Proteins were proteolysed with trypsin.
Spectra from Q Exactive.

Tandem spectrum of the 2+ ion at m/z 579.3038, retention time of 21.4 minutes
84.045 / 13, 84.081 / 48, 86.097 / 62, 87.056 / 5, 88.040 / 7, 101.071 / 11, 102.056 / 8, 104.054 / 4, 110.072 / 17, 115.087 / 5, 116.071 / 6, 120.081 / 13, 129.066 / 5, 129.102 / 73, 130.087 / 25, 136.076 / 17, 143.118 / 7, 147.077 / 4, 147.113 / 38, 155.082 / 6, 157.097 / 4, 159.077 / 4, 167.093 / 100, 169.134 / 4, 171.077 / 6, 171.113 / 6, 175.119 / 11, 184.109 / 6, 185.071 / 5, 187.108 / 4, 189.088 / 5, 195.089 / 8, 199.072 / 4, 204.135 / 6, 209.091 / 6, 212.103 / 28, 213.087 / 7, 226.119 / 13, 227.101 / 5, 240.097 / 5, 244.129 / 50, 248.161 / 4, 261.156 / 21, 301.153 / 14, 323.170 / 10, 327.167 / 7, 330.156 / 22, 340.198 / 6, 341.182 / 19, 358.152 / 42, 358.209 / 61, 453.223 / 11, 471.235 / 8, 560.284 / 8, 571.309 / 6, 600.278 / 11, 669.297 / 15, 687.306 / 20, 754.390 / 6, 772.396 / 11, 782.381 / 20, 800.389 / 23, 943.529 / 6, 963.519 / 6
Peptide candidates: {"(cam)-HYLESLPNK": 0.80, "H(cam)YLESLPNK": 0.10}
Too few site-determining ions to place the modification firmly.
Neutral mass: 1156.593 Da
Assignments (first sequence): 147.113 y1, 261.156 y2, 358.209 y3, 963.519 y8, 195.089 b1, 358.152 b2, 471.235 b3, 600.278 b4, 687.306 b5, 800.389 b6, 129.102 y1-H2O, 130.087 y1-NH3, 244.129 y2-NH3, 340.198 y3-H2O, 341.182 y3-NH3, 453.223 b3-H2O, 669.297 b5-H2O, 782.381 b6-H2O, 167.093 a1, 330.156 a2, 772.396 a6, 184.109 internal PN-CO, 212.103 internal PN, 84.045 Imm-E-H2O, 84.081 Imm-K-NH3, 86.097 Imm-L/I, 87.056 Imm-N, 102.056 Imm-E, 110.072 Imm-H, 136.076 Imm-Y